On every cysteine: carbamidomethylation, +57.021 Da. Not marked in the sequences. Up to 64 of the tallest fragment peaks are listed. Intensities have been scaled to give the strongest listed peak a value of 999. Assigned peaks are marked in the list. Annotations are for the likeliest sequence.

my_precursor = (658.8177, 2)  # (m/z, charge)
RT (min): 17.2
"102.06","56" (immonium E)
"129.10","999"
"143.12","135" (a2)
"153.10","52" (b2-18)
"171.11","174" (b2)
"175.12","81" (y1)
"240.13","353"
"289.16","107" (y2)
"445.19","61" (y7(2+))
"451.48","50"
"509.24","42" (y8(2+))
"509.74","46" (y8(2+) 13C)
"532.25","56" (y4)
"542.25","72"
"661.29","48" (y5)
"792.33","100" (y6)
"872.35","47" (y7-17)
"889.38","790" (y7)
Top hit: VAEKPMENENR
Match confidence: firm, 99%
Modified residues: none | Molecular formula: C53H89N17O20S | Calculated monoisotopic mass: 1315.6190 Da | Error: +1.4 ppm | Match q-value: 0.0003 | Organism: Equus caballus

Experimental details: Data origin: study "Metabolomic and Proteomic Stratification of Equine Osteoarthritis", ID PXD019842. Sample: Equus caballus. The sample: material: synovial fluid; extract: native (no depletion). The digest was prepared with trypsin. The instrument was Q Exactive.